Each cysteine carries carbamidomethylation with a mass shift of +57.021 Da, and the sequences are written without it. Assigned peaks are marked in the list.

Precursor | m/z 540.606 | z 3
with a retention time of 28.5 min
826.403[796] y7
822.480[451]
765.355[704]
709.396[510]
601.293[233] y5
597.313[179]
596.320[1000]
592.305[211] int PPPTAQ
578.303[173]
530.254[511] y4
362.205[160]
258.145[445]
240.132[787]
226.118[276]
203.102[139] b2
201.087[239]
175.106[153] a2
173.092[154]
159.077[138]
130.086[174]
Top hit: TTPPPTAQPQAPEER
Certainty: 0.90
Other contenders: none
Modified residues: none; Molecular formula: C69H110N20O25; Measured neutral mass: 1618.796 Da; Order not shown by the fragments: P3-Q8, P9-Q10, P12-R15
Probably co-isolated: GTVILPHGTGK (2+, m/z 540.31): 159.077 (b2), 258.145 (b3), 362.205 (y4), 709.396 (y7), 822.480 (y8)

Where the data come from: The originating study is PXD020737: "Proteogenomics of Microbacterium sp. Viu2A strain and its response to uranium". The sample derives from Microbacterium sp. The sample: strain: Viu2A. Proteins were proteolysed with trypsin. Recorded on Q Exactive HF.